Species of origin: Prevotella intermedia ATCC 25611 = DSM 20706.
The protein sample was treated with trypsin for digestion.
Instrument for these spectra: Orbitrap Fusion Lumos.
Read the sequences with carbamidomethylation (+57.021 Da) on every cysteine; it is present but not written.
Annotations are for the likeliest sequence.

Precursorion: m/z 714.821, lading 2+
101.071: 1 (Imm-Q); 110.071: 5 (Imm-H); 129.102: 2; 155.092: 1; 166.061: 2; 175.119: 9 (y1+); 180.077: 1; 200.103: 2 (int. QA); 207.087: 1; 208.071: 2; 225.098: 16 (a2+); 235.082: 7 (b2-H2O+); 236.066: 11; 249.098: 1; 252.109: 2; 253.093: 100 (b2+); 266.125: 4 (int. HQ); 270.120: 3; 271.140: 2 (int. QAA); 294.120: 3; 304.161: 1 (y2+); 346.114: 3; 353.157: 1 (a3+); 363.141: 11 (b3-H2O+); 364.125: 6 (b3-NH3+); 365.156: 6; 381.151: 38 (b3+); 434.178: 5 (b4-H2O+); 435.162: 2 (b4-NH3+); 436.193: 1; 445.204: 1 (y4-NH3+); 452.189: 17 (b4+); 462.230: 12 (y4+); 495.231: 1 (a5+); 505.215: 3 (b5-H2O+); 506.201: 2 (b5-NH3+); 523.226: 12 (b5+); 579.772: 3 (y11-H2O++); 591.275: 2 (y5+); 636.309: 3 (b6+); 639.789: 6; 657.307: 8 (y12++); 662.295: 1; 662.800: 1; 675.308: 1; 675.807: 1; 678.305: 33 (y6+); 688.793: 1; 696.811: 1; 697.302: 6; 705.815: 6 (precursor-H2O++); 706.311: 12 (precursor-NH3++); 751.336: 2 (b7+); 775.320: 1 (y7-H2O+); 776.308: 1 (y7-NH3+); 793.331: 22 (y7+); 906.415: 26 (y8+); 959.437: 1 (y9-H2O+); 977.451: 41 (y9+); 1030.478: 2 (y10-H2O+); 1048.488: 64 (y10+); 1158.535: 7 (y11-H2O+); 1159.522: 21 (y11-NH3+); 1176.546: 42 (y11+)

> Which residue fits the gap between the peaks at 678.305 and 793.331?
The residue mass of aspartate (D) is 115.027, which matches the gap of 115.026.

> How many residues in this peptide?
13 amino acid residues.

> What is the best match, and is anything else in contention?
DHQAALDSEGTER, firm

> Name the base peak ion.
The ion b2+ accounts for m/z 253.093: the first 2 residues (DH), charge 1+.

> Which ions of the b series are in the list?
b2, b3, b4, b5, b6 and b7.